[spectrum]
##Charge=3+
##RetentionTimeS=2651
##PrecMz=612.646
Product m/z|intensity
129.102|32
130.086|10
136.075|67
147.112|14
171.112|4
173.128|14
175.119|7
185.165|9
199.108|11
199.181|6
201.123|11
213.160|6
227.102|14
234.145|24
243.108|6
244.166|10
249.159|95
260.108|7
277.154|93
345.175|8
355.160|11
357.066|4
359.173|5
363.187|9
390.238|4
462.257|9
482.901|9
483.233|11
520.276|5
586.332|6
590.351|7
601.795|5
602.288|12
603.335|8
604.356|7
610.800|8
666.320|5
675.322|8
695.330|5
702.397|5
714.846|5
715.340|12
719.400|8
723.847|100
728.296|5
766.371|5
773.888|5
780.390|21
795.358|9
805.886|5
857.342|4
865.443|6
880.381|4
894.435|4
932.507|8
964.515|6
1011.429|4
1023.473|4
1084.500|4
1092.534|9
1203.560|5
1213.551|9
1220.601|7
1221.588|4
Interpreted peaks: 147.112 [y1] | 234.145 [y2] | 363.187 [y3] | 462.257 [y4] | 590.351 [y5] | 719.400 [y6] | 932.507 [y8] | 1092.534 [y9] | 1220.601 [y10] | 610.800 [y10++] | 675.322 [y11++] | 723.847 [y12++] | 482.901 [y12+++] | 780.390 [y13++] | 277.154 [b2] | 390.238 [b3] | 129.102 [y1-H2O] | 130.086 [y1-NH3] | 345.175 [y3-H2O] | 1203.560 [y10-NH3] | 601.795 [y10-H2O++] | 602.288 [y10-NH3++] | 666.320 [y11-H2O++] | 714.846 [y12-H2O++] | 715.340 [y12-NH3++] | 249.159 [a2] | 199.108 [internal PE-CO] | 227.102 [internal PE] | 355.160 [internal PEQ] | 136.075 [imm(Y)] | 483.233 [y12+++ iso1]
Candidate peptides:
* YLIPEQC(cam)NVEKVESK 99%
Formula: C80H130N20O27S
Calculated monoisotopic mass: 1834.9135 Da
Matched intensity: 76%
Cleavages seen: 12 of 14
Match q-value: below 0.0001
Protein: SHSP domain-containing protein (100118132, A0A7M7G6A0)
Residues: 143-157
Taxon: Nasonia vitripennis

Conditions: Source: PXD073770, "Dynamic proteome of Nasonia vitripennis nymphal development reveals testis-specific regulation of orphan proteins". The origin of the sample is Nasonia vitripennis. Enzymatic digestion was performed using trypsin. MS/MS acquired on Q Exactive HF.